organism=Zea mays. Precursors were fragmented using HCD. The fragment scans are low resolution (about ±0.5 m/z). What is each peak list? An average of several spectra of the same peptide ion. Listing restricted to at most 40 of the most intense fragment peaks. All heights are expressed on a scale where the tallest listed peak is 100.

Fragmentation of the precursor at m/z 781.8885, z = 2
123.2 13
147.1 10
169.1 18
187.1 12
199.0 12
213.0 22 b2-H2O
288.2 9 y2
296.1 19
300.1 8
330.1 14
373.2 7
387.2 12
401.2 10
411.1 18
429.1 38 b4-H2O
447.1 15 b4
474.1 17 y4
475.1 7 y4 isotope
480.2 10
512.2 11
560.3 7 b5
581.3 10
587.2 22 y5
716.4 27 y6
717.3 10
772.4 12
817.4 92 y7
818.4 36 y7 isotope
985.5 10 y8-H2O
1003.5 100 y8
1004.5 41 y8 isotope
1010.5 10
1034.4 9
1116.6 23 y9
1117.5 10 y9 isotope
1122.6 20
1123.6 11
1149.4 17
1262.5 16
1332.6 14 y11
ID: ETTDLWTEIEGLR
Match confidence: confident, 99%
Modified residues: none; Elemental formula: C68H107N17O25; Share of listed intensity explained: 63%; Bond coverage: 8 of 12; Order taken from the database: E1-T2, T3-D4, E10-G11, L12-R13